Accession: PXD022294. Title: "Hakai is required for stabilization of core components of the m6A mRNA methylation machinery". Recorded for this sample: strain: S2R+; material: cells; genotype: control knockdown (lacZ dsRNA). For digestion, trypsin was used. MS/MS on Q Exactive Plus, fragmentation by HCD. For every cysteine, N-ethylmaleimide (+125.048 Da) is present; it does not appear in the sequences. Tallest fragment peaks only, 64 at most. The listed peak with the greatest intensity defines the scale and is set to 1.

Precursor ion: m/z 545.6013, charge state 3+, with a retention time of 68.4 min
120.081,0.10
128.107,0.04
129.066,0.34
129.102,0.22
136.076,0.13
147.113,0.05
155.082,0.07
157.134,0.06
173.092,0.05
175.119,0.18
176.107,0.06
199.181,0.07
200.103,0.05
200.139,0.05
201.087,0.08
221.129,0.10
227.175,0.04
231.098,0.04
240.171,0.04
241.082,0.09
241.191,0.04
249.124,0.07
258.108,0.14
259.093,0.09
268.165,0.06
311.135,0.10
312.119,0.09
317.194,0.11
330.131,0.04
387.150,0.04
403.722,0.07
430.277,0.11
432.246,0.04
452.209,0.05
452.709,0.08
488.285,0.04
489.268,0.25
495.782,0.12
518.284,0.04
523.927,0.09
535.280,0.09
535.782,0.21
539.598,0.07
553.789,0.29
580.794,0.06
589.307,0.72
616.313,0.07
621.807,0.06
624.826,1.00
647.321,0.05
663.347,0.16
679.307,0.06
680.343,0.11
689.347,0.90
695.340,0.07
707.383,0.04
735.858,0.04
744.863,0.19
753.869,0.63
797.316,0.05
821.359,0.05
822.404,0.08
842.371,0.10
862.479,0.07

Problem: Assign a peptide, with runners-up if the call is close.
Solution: {"GAEEAAENRNYLAAR": "99%"}

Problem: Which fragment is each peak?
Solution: y1 +R 175.119, y3 +AA 317.194, y4 +L 430.277, y6 +NY 707.383, y7++ +R 432.246, y8++ +N 489.268, y9++ +E 553.789, y10++ +A 589.307, y11++ +A 624.826, y12++ +E 689.347, y13++ +E 753.869, b2 +GA 129.066, b3 +E 258.108, b4 +E 387.150, y10-NH3++ 580.794, y11-NH3++ 616.313, y12-H2O++ 680.343, y13-H2O++ 744.863, precursor-H2O+++ 539.598, internal AE-CO 173.092, internal AE 201.087, internal EE-CO 231.098, internal EE-H2O 241.082, internal EE 259.093, internal AEE-H2O 312.119, internal AEE 330.131, Imm-Y 136.076

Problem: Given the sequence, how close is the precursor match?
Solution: Theoretical m/z = 545.6009, thus error = +0.7 ppm.

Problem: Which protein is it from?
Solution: Vinculin (Vinc, O46037), residues 221 to 235.